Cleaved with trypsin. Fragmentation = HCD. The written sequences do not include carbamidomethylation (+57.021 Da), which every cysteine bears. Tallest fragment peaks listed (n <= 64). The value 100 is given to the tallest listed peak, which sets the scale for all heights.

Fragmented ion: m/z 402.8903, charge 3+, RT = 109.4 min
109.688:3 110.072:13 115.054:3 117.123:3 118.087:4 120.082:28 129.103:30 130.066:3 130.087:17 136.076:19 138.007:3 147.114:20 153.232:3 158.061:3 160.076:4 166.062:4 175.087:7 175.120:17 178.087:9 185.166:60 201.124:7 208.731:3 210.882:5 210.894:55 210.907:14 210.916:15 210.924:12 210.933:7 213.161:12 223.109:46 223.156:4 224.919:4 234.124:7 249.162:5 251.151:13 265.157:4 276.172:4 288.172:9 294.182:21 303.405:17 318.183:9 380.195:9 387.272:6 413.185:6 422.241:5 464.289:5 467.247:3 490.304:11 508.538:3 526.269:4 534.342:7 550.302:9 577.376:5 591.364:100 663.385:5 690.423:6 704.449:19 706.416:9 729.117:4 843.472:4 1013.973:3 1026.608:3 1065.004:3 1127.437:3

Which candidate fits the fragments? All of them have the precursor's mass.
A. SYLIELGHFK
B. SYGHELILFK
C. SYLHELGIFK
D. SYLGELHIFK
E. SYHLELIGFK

C, which is SYLHELGIFK. Matched b and y ions by option: 4 for A, 2 for B, 7 for C, 4 for D and 5 for E.

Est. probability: 99%
Peak labels: 110.072 = imm H; 120.082 = imm F; 129.103 = y1-H2O; 130.087 = y1-NH3; 136.076 = imm Y; 147.114 = y1; 223.109 = a2; 276.172 = y2-H2O; 294.182 = y2; 318.183 = internal-GIF; 380.195 = internal-LHE; 422.241 = y7++; 464.289 = y4; 577.376 = y5; 706.416 = y6; 843.472 = y7